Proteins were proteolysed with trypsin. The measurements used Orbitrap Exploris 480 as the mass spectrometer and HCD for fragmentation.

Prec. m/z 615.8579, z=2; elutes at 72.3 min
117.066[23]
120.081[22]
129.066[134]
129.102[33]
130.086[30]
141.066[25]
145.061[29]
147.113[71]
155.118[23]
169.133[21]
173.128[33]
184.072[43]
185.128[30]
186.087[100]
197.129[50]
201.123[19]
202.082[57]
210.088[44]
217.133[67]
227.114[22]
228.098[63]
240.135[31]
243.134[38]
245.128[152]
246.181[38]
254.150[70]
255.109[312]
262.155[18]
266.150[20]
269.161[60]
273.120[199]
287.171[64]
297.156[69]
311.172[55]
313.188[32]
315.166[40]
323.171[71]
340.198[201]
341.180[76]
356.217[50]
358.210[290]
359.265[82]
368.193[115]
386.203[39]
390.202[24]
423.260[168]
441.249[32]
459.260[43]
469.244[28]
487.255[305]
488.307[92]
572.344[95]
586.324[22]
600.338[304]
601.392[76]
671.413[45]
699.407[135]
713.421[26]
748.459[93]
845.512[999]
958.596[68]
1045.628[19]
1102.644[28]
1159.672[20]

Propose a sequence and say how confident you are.
* AGGSLPFLELVK, probability 0.99

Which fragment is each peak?
internal GS-CO 117.066, imm. F 120.081, b2 129.066, y1-H2O 129.102, y1-NH3 130.086, internal GS 145.061, y1 147.113, internal SL-CO 173.128, internal GGS-H2O 184.072, b3 186.087, internal SL 201.123, internal GGS 202.082, internal PF-CO 217.133, internal LE 243.134, internal PF 245.128, y2 246.181, b4-H2O 255.109, b4 273.120, internal GGSL 315.166, internal LEL 356.217, a5 358.210, y3 359.265, b5-H2O 368.193, b5 386.203, internal FLE 390.202, y7++ 423.260, internal PFLE 487.255, y4 488.307, internal PFLEL 600.338, y5 601.392, internal PFLELV 699.407, y6 748.459, y7 845.512, y8 958.596, y9 1045.628, y10 1102.644, y11 1159.672

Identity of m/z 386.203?
m/z 386.203 is assigned as b5, that is, the first 5 residues (AGGSL), charge 1+.

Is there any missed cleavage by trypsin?
There are none.

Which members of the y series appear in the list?
y1, y2, y3, y4, y5, y6, y7, y8, y9, y10 and y11.